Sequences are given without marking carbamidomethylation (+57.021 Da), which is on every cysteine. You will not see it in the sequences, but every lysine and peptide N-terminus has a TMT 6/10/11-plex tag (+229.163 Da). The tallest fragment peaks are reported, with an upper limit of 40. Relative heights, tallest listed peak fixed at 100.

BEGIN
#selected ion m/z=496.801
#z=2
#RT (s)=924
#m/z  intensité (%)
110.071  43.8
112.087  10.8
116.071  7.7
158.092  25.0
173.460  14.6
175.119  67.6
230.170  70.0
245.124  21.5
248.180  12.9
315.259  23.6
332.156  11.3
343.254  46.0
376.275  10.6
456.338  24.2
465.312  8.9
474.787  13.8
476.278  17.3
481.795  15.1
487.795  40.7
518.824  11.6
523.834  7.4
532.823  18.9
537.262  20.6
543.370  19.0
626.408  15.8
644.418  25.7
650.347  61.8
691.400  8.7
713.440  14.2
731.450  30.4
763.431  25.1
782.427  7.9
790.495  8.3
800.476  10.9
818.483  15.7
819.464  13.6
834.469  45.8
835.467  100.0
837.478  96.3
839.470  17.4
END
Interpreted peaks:
175.119 y(1)
537.262 y(5)
650.347 y(6)
343.254 b(1)
456.338 b(2)
543.370 b(3)
644.418 b(4)
731.450 b(5)
818.483 b(6)
158.092 y(1)-17
245.124 y(2)-17
332.156 y(3)-17
626.408 b(4)-18
713.440 b(5)-18
800.476 b(6)-18
315.259 a(1)
487.795 parent-18^2
112.087 immonium R-17
230.170 whole tag
Call: IISTSSR (confidence 99%)
Chemical formula: C39[13C]4H78N11[15N]O14; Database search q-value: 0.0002; Neutral mass: 991.587 Da; Order not shown by the fragments: none

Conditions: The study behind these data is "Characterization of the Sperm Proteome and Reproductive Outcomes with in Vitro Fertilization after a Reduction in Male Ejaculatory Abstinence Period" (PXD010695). The sample derives from Homo sapiens. Sample conditions: material: sperm from semen; clinical group: normal. Cleavage enzyme: trypsin. How were the spectra acquired? On Orbitrap Fusion, using HCD.